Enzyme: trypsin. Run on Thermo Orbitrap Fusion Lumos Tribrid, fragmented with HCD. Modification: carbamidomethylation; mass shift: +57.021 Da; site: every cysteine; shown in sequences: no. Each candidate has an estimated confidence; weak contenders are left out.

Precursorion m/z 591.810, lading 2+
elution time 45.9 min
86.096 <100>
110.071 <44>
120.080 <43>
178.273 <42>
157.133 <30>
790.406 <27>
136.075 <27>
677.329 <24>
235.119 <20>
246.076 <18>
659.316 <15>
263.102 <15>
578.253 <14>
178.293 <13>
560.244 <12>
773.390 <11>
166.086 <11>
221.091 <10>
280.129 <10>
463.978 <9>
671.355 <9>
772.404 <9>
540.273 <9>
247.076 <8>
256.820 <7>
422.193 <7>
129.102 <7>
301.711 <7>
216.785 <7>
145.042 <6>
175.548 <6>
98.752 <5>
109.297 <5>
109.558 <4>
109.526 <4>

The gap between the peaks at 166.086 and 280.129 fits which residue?
Gap of 114.043 observed, consistent with residue mass 114.043 for asparagine (N).

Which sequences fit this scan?
HPEVDVLINF
ID confidence: near certain

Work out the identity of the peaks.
{"86.10": "Imm-L/I", "110.07": "Imm-H", "120.08": "Imm-F", "166.09": "y1", "235.12": "b2", "263.10": "y2-NH3", "280.13": "y2", "560.24": "b5-H2O", "578.25": "b5", "659.32": "b6-H2O", "677.33": "b6", "772.40": "b7-H2O", "790.41": "b7"}

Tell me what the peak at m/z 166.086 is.
Peak at m/z 166.086, assigned y1: the last residue (F), charge 1+.

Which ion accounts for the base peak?
The peak at m/z 86.096 belongs to Imm-L/I, i.e. the immonium ion of leucine or isoleucine.

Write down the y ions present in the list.
y1 and y2.